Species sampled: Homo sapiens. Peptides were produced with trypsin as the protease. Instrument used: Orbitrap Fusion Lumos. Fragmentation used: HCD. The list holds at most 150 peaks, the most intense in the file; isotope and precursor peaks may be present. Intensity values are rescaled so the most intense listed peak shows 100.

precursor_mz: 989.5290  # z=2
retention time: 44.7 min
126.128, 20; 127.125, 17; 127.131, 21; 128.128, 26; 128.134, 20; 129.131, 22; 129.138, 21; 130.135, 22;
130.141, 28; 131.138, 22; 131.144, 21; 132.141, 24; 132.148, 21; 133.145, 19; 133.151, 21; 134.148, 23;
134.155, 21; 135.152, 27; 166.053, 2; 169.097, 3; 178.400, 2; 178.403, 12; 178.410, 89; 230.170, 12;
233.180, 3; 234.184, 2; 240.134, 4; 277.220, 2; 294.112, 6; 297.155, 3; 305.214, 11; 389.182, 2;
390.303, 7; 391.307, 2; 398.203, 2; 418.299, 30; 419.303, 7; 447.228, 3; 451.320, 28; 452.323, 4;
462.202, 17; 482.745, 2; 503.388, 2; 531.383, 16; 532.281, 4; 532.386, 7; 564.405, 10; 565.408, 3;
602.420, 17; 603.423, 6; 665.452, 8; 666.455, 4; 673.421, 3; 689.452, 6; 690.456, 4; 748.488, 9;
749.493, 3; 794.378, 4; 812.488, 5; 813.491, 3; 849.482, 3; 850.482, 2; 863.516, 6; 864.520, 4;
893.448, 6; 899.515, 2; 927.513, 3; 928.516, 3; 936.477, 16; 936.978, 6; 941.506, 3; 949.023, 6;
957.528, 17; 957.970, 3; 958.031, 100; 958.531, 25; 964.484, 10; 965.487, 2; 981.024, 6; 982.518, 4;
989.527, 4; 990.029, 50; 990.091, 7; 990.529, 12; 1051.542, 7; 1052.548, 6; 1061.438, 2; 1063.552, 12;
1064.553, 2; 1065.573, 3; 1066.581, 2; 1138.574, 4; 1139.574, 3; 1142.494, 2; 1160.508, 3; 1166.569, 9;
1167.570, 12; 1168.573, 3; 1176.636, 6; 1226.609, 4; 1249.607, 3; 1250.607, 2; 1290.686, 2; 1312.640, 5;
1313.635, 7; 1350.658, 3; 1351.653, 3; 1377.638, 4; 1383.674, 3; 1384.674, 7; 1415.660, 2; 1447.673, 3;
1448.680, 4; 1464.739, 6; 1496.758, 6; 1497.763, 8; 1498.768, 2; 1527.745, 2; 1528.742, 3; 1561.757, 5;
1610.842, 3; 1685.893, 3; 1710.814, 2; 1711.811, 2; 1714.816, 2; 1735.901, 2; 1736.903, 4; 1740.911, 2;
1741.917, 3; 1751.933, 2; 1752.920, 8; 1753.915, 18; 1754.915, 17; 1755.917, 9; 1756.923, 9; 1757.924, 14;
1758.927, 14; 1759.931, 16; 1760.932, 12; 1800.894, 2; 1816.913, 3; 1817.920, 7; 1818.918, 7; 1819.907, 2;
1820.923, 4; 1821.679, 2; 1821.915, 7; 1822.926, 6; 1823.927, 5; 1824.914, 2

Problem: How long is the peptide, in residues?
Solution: 12 amino acid residues.

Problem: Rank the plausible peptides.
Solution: (tmtpro)-LLASC(cam)SDDM(ox)TLK(tmtpro) (99%)

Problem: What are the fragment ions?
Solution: 126.13 -> reporter; 127.13 -> reporter; 127.13 -> reporter; 128.13 -> reporter; 128.13 -> reporter; 129.13 -> reporter; 129.14 -> reporter; 130.14 -> reporter; 130.14 -> reporter; 131.14 -> reporter; 131.14 -> reporter; 132.14 -> reporter; 132.15 -> reporter; 133.15 -> reporter; 133.15 -> reporter; 134.15 -> reporter; 134.16 -> reporter; 135.15 -> reporter; 305.21 -> whole tag; 390.30 -> a(1); 391.31 -> a(1) iso1; 418.30 -> b(1); 419.30 -> b(1) iso1; 451.32 -> y(1); 452.32 -> y(1) iso1; 503.39 -> a(2); 531.38 -> b(2); 532.39 -> b(2) iso1; 564.41 -> y(2); 565.41 -> y(2) iso1; 602.42 -> b(3); 603.42 -> b(3) iso1; 665.45 -> y(3); 666.46 -> y(3) iso1; 689.45 -> b(4); 690.46 -> b(4) iso1; 748.49 -> y(4)-CH4SO; 749.49 -> y(4)-CH4SO iso1; 812.49 -> y(4); 813.49 -> y(4) iso1; 849.48 -> b(5); 850.48 -> b(5) iso1; 863.52 -> y(5)-CH4SO; 864.52 -> y(5)-CH4SO iso1; 927.51 -> y(5); 928.52 -> y(5) iso1; 957.53 -> prec-CH4SO^2+; 989.53 -> prec^2+; 1051.54 -> b(7); 1052.55 -> b(7) iso1; 1065.57 -> y(7)-CH4SO; 1066.58 -> y(7)-CH4SO iso1; 1138.57 -> a(8); 1139.57 -> a(8) iso1; 1166.57 -> b(8); 1167.57 -> b(8) iso1; 1168.57 -> b(8) iso2; 1249.61 -> b(9)-CH4SO; 1250.61 -> b(9)-CH4SO iso1; 1312.64 -> y(9)-CH4SO; 1313.64 -> y(9)-CH4SO iso1; 1350.66 -> b(10)-CH4SO; 1351.65 -> b(10)-CH4SO iso1; 1383.67 -> y(10)-CH4SO; 1447.67 -> y(10); 1448.68 -> y(10) iso1; 1496.76 -> y(11)-CH4SO; 1497.76 -> y(11)-CH4SO iso1; 1498.77 -> y(11)-CH4SO iso2; 1527.75 -> b(11); 1528.74 -> b(11) iso1

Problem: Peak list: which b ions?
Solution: b1, b2, b3, b4, b5, b7, b8 and b11.

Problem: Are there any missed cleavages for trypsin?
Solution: None present.

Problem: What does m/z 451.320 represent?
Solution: The peak at m/z 451.320 belongs to y(1), i.e. the last residue (K), charge 1+.

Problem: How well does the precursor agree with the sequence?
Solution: With a calculated m/z of 989.5277, the error comes to +1.3 ppm.